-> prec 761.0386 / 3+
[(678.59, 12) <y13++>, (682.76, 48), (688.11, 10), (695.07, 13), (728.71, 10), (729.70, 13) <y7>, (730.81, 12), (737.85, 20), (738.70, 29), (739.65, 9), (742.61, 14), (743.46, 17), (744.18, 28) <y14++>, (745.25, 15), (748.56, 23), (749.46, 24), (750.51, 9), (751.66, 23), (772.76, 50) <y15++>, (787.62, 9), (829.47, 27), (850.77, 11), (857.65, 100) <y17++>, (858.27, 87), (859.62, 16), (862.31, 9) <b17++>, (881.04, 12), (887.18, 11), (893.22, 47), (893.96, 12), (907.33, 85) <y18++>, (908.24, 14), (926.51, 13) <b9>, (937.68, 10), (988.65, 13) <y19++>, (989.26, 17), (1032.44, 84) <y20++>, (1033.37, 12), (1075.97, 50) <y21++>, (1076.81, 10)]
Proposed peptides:
* MSSYVGLGMSSLSHDGLVGVER | 99%
Molecular formula: C96H157N27O33S2; Monoisotopic mass: 2280.0879 Da; Precursor mass error: +2.7 ppm; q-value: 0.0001; Protein's organism: Selaginella moellendorffii

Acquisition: Sample species: Selaginella moellendorffii. The peptides come from proteins digested with trypsin. Which instrument? Orbitrap Fusion Lumos. Fragment masses are of low resolution, good to about 0.5 m/z.